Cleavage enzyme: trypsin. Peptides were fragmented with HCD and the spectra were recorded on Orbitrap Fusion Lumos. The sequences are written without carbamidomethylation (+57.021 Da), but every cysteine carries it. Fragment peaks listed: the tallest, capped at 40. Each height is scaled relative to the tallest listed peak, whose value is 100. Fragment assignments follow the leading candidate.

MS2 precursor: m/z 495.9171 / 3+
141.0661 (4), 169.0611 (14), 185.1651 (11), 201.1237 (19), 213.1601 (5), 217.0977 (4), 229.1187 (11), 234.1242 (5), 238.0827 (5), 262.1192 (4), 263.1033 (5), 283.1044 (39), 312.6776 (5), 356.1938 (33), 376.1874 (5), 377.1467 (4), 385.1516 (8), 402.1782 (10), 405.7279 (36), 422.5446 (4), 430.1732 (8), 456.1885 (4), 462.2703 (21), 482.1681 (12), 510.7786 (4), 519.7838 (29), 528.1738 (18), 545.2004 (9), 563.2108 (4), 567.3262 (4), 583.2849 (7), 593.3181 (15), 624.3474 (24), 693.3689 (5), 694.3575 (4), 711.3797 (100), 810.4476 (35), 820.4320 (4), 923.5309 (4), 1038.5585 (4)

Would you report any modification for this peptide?
No, there is none to report.

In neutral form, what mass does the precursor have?
Evaluating 3 × (m/z − 1.00728) gives 1484.729 Da.

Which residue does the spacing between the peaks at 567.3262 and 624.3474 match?
Gap 57.0212: glycine (G), residue mass 57.0215.

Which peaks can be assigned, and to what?
711.3797,y6
283.1044,b3-H2O
405.7279,y7²⁺
810.4476,y7
356.1938,y6²⁺
519.7838,y9²⁺
624.3474,y5
462.2703,y8²⁺
201.1237,internal DI-CO
593.3181,y10²⁺
169.0611,b2-H2O
185.1651,internal IV-CO
229.1187,internal DI
545.2004,b5-H2O
430.1732,b4-H2O
234.1242,internal NF-CO
693.3689,y6-H2O
312.6776,y5²⁺
213.1601,internal IV
263.1033,internal FD
376.1874,internal FDI
923.5309,y8
567.3262,y4
510.7786,y9-H2O²⁺
1038.5585,y9
694.3575,y6-NH3
377.1467,internal NFD
262.1192,internal NF
563.2108,b5

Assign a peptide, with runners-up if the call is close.
1. EGNFDIVSGTRYK (confidence 99%)

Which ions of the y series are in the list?
y4, y5, y6, y7, y8, y9 and y10.

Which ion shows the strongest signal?
The signal at m/z 711.3797 corresponds to y6, namely the last 6 residues (SGTRYK), charge 1+.

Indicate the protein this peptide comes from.
Dolichol-phosphate mannosyltransferase subunit 1 (DPM1, O60762, Homo sapiens), residues 137 to 149; number of other genes with the same peptide: 1.